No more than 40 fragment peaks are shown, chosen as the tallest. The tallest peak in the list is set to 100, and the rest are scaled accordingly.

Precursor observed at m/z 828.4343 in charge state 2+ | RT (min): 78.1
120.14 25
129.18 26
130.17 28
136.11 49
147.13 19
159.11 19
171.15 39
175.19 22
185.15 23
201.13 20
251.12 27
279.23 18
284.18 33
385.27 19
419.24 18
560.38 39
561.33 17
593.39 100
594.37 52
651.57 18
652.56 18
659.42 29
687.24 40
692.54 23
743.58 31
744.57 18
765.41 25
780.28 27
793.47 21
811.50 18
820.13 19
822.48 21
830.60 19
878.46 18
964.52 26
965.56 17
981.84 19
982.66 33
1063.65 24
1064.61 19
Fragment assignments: y1 +K (147.13), y5 (593.39), y6 +V (692.54), y11++ (651.57), y12++ +A (687.24), y13++ +L (743.58), b2 +VA (171.15), b3 +L (284.18), b9 (964.52), b10 +V (1063.65), y1-H2O (129.18), y1-NH3 (130.17), y7-H2O (811.50), imm(F) (120.14), y5 M+1 (594.37), b9 M+1 (965.56), b10 M+1 (1064.61)
Top candidate: VALAEN[Deamidated]DLHVPTFTK - 0.65 / something unlisted - 0.35
Measured neutral mass: 1654.854 Da

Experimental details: The enzyme used for digestion was trypsin. Spectra from Orbitrap Fusion, fragmentation method HCD. The fragment scans are low resolution (about ±0.5 m/z).